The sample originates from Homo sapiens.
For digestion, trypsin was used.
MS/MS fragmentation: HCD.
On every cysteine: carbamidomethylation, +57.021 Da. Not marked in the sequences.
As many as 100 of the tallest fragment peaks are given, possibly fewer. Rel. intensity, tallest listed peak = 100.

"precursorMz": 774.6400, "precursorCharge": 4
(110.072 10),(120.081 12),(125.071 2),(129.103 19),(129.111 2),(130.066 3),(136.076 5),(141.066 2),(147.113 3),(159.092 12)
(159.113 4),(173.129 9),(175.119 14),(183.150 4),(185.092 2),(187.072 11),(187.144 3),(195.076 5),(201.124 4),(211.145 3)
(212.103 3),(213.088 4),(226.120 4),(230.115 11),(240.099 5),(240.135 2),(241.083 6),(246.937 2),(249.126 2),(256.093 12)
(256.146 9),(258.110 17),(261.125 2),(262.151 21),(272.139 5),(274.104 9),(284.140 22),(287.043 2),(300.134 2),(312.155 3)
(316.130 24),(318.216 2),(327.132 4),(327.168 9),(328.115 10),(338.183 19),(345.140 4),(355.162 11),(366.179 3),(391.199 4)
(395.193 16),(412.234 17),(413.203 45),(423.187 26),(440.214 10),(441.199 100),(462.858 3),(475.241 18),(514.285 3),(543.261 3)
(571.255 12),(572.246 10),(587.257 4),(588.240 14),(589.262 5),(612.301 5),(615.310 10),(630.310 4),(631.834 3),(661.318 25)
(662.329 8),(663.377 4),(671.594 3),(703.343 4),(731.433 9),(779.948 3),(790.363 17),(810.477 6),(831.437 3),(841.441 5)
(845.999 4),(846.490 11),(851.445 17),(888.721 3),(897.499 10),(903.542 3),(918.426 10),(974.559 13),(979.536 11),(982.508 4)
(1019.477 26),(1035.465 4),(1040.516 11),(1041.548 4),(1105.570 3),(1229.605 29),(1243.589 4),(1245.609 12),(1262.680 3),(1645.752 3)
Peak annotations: 441.199 -> b4-NH3+, 1229.605 -> y9+, 1019.477 -> y7+, 661.318 -> y4+, 316.130 -> internal-EW, 284.140 -> internal-PW, 338.183 -> y2+, 475.241 -> y3+, 790.363 -> y5+, 412.234 -> internal-PWK, 258.110 -> b2+, 175.119 -> y1+, 588.240 -> b5-NH3+, 159.092 -> W immonium, 120.081 -> F immonium, 230.115 -> a2+, 1040.516 -> y16++, 615.310 -> y9++, 110.072 -> H immonium, 918.426 -> y6+, 328.115 -> b3-NH3+, 440.214 -> b4-H2O+, 173.129 -> internal-SL-CO, 256.146 -> internal-PW-CO, 241.083 -> b2-NH3+, 240.099 -> b2-H2O+, 136.076 -> Y immonium, 612.301 -> b10-H2O++, 183.150 -> internal-PI-CO, 226.120 -> internal-PQ, 345.140 -> b3+, 982.508 -> b16++, 587.257 -> b5-H2O+, 201.124 -> internal-SL, 327.132 -> b3-H2O+, 213.088 -> internal-DP, 366.179 -> internal-HLD, 211.145 -> internal-PI, 185.092 -> internal-DP-CO, 261.125 -> internal-LM[+15.9949]
Matches:
1) QESLM[+15.9949]PWKPQLFHLDPITQEWHYR, probability 0.95
PTMs: oxidation on M5 | Formula: C144H207N37O38S | Precursor mass error: +6.0 ppm | Share of listed intensity explained: 55% | Taxon: Homo sapiens | Residues whose order the peaks leave open: Q1-E2, L4-K8, P9-D15